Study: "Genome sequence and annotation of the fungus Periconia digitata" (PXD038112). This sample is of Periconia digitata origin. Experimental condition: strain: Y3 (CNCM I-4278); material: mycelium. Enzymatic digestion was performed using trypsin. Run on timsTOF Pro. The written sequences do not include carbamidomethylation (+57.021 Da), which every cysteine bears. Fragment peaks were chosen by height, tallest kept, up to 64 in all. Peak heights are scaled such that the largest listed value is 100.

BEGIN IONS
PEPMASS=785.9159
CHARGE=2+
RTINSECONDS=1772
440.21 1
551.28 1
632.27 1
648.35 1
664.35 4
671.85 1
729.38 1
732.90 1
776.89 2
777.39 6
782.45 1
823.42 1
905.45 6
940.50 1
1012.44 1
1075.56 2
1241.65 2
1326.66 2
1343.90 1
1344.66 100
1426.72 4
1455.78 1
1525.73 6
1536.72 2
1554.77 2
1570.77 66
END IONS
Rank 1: LIPGDGIGAEVSESVK
Chance of being right: 0.90
Modified residues: none; Elemental formula: C68H115N17O25; Monoisotopic mass: 1569.8250 Da; Precursor error: -4.9 ppm; Bond coverage: 6 of 15; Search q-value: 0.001; Protein match: Isocitrate dehydrogenase [NAD] subunit 1, mitochondrial (PDIGIT_LOCUS15233, A0A9W4UTF7); Position in protein: 52-67; Measured neutral mass: 1569.817 Da; Cleavage: one end was not made by the enzyme; Residues the ladder does not order: P3-D5, G6-I7, G8-A9, V11-K16
Annotation:
440.21	internal PGDGI
648.35	y6
729.38	y15^2+
777.39	y7
905.45	y9
1075.56	y11
1326.66	y14-18
1344.66	y14